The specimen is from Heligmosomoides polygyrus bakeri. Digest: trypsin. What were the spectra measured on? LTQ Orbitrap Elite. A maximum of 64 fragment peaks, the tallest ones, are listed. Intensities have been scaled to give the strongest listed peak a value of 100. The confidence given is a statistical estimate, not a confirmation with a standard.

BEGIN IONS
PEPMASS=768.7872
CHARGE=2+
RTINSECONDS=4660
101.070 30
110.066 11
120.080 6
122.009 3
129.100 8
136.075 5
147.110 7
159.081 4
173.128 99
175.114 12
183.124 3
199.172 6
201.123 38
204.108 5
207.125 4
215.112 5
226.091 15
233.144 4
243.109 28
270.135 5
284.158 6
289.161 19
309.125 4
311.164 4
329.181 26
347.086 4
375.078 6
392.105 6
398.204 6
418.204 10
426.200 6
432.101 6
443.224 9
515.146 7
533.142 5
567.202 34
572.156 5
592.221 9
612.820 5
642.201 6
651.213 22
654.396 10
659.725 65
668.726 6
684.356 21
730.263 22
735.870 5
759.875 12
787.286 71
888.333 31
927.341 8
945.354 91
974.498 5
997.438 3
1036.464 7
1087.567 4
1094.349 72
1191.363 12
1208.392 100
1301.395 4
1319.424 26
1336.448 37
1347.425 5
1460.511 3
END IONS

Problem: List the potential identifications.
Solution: SIQNC(mmts)GTGYC(mmts)ENR
Reliability: very strong, 99%
Next best: none

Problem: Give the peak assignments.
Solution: imm. Q 101.07; imm. Y 136.08; a2 173.13; b2 201.12; int. QN-CO 215.11; int. QN 243.11; y2 289.16; b3 329.18; int. QNC(mmts) 392.11; y3 418.20; b4-NH3 426.20; b4 443.22; y4 567.20; b5 592.22; y11-H2O 2+ 659.73; y11 2+ 668.73; y5 730.26; y6 787.29; y7 888.33; y8-H2O 927.34; y8 945.35; y9 1094.35; y10-NH3 1191.36; y10 1208.39; y11-NH3 1319.42; y11 1336.45